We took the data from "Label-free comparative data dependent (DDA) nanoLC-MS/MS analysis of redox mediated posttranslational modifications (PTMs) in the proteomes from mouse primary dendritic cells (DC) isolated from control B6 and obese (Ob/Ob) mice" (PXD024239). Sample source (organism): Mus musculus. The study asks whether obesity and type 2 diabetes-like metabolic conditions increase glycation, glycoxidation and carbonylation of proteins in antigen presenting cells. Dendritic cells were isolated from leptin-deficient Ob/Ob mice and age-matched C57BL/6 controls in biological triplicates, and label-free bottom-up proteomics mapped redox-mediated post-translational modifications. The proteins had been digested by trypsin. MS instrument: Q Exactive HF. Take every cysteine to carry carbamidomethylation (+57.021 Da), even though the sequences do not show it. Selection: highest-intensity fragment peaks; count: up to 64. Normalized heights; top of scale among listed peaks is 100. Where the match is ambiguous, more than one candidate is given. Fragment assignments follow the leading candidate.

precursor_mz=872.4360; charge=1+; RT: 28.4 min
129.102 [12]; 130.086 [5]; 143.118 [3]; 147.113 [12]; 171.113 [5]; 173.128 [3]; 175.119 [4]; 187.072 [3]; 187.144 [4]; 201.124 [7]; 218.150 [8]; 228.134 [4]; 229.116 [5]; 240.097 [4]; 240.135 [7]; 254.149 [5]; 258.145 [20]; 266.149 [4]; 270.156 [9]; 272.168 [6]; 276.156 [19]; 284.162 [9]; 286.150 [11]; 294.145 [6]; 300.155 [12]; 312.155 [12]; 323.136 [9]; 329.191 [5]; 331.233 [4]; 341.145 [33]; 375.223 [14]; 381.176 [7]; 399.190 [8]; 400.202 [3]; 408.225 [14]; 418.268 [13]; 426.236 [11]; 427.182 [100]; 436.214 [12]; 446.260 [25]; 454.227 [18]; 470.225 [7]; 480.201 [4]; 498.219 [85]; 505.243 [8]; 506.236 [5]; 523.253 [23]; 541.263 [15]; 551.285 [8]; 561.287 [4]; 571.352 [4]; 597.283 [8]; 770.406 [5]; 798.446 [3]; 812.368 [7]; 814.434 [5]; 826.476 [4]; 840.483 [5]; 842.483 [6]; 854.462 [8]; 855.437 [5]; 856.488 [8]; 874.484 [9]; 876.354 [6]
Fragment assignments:
* 147.113 = y1 +K
* 276.156 = y2 +E
* 375.223 = y3 +V
* 446.260 = y4 +A
* 561.287 = y5 +D
* 312.155 = b3 +[-17.0265]-QSL
* 427.182 = b4 +D
* 498.219 = b5 +A
* 597.283 = b6 +V
* 129.102 = y1-H2O
* 258.145 = y2-H2O
* 284.162 = a3
* 470.225 = a5
* 143.118 = internal-AV-CO
* 171.113 = internal-AV
* 173.128 = internal-SL-CO
* 187.072 = internal-DA
* 201.124 = internal-SL
* 229.116 = internal-LD
* 300.155 = internal-LDA
Proposed sequence: [-17.0265]-QSLDAVEK
Confidence: 0.99
Chemical formula: C37H61N9O15
Calculated mass: 871.4287 Da
Matched intensity: 51%
Bond coverage: 5 of 7
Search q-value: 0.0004
Order taken from the database: Q1-L3